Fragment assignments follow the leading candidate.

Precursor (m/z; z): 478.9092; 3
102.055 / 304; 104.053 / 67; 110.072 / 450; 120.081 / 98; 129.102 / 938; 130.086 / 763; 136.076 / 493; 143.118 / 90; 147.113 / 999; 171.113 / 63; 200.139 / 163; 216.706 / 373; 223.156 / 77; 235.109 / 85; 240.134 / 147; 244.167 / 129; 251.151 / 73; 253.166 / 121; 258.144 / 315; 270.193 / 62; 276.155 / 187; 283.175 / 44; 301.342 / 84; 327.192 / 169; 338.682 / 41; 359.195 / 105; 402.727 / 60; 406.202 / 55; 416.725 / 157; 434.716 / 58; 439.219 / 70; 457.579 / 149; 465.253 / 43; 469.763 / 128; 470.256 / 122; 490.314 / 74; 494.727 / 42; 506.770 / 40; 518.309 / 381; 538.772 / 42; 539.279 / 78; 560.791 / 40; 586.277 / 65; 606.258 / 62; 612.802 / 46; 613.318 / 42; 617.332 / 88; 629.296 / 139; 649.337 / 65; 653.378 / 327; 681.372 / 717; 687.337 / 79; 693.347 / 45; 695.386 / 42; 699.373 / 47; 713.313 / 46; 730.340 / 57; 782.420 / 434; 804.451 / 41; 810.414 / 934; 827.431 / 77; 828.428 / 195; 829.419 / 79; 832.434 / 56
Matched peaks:
mz,ion
147.113,y1 +K
359.195,y3 +PD
649.337,y12^2
251.151,b2 +HL
338.682,b6^2
832.434,b8 +GV
416.725,b8^2
465.253,b9^2 +P
538.772,b10^2 +M(ox)
129.102,y1-H2O
130.086,y1-NH3
617.332,y12-CH4SO^2
223.156,a2
804.451,a8
457.579,p-CH4SO^3
104.053,imm(M)
110.072,imm(H)
Best hit: HLGRPDGVPM(ox)PDK
Estimated probability: 98%
PTMs: oxidation on M10; Monoisotopic mass: 1433.7085 Da; Precursor error: -1.9 ppm; Intensity explained: 36%; Source protein: Phosphoglycerate kinase 1 (Pgk1, P09411); Location: 63-75; Organism: Mus musculus; Observed mass: 1433.706 Da; Cleavage: one end was not made by the enzyme

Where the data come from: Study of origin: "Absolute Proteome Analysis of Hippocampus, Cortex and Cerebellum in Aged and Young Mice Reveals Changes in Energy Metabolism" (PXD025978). Sample from Mus musculus. Recorded for this sample: strain: C57BL/10J; extract: SDS lysate, MED FASP LysC and trypsin digest. Proteins were cut into peptides with trypsin. Fragment spectra were generated by HCD and measured on Q Exactive HF.